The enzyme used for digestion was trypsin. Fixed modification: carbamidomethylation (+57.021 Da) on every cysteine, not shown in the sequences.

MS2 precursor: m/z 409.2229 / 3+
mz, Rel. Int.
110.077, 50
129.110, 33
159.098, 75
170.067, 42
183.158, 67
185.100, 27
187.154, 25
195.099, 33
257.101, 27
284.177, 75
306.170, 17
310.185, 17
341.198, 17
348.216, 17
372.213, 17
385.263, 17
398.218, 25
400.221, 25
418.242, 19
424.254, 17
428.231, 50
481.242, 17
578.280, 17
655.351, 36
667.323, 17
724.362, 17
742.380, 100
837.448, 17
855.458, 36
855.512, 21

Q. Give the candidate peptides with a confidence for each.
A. WSPLSGGLSGHK (99%)

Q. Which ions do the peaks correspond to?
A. 284.177 is y2 | 341.198 is y3 | 428.231 is y4 | 655.351 is y7 | 667.323 is b7-H2O | 724.362 is y8-H2O | 742.380 is y8 | 837.448 is y9-H2O | 855.458 is y9

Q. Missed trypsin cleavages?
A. None present.

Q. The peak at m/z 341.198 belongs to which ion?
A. m/z 341.198 is assigned as y3, that is, the last 3 residues (GHK), charge 1+.

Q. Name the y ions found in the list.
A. y2, y3, y4, y7, y8 and y9.

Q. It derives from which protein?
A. CDP-diacylglycerol pyrophosphatase (cdh, A0AAD1G468, Helicobacter pylori), residues 158 to 169.